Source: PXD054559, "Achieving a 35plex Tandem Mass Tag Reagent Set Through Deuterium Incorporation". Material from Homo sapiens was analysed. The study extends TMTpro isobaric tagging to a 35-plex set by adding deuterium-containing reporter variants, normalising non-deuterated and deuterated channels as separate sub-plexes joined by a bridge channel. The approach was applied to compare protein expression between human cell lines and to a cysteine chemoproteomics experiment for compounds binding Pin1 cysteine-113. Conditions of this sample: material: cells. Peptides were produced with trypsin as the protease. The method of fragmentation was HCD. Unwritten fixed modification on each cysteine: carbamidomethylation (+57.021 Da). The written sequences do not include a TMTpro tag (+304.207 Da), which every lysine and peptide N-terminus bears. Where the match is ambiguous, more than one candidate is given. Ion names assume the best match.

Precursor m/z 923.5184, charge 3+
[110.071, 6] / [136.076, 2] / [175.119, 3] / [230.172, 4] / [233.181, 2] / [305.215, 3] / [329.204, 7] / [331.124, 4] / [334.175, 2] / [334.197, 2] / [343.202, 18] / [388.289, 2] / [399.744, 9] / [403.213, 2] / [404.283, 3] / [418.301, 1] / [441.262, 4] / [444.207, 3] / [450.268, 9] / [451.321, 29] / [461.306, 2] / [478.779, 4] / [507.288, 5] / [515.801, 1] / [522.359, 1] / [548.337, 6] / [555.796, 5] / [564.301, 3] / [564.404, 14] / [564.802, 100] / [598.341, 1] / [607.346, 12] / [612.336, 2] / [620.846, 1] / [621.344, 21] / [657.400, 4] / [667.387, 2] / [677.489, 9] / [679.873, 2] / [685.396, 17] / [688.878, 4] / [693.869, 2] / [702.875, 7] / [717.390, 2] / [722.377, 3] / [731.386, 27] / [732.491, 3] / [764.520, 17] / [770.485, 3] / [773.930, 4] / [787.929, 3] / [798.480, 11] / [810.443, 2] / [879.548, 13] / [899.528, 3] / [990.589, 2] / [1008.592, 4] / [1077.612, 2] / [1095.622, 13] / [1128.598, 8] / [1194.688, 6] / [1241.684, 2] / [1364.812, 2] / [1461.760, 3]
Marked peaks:
451.32	y1
564.40	y2
677.49	y3
764.52	y4
879.55	y5
1008.59	y6
1095.62	y7
1194.69	y8
404.28	b1
461.31	b2
548.34	b3
685.40	b4
343.20	b4++
798.48	b5
399.74	b5++
899.53	b6
450.27	b6++
478.78	b7++
507.29	b8++
1128.60	b9
564.80	b9++
1241.68	b10
621.34	b10++
702.88	b11++
1461.76	b12
731.39	b12++
787.93	b13++
990.59	y6-H2O
1077.61	y7-H2O
667.39	b4-H2O
334.20	b4-H2O++
441.26	b6-H2O++
555.80	b9-H2O++
612.34	b10-H2O++
693.87	b11-H2O++
722.38	b12-H2O++
657.40	a4
770.49	a5
331.12	int TGGD
334.18	int IYG
110.07	imm H
136.08	imm Y
305.22	whole tag
Likeliest peptide: VGSHITGGDIYGIVSEN[+0.9840]SLIK
Estimated probability: 99%
PTMs: deamidation on N17
Formula: C111[13C]14H204N26[15N]4O39
Precursor mass error: +2.9 ppm
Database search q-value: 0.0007
Protein match: V-type proton ATPase catalytic subunit A (ATP6V1A, P38606)
Location: 143-163
Organism: Homo sapiens
Neutral mass: 2767.533 Da
Order taken from the database: none